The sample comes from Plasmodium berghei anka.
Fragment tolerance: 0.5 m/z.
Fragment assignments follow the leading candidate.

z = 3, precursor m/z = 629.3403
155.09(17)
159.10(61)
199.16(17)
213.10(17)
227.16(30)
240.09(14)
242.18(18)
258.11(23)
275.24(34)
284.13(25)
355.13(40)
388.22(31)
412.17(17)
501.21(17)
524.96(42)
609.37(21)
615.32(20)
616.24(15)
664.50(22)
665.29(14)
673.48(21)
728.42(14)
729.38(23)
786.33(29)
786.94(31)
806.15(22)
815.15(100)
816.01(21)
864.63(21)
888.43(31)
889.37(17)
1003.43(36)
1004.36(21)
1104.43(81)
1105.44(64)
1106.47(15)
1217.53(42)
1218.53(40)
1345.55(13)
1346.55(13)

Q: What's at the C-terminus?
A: Residue: lysine (K).

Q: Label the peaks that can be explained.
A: 159.10 [b2], 240.09 [b3-H2O], 258.11 [b3], 275.24 [y2], 388.22 [y3], 412.17 [b5], 501.21 [y4], 524.96 [y13^3], 609.37 [y10^2], 615.32 [y5], 664.50 [y11-H2O^2], 673.48 [y11^2], 728.42 [y6], 729.38 [y12-NH3^2 or y12-H2O^2], 786.33 [y13^2], 806.15 [y14-H2O^2 or b15^2], 815.15 [y14^2], 864.63 [y15^2], 888.43 [y7], 889.37 [y7 isotope], 1003.43 [y8], 1004.36 [y8 isotope], 1104.43 [y9], 1105.44 [y9 isotope], 1217.53 [y10], 1218.53 [y10 isotope], 1345.55 [y11], 1346.55 [y11 isotope]

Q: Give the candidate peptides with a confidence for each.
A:
  SAVGPEQLTDC(cam)LNILKK 0.99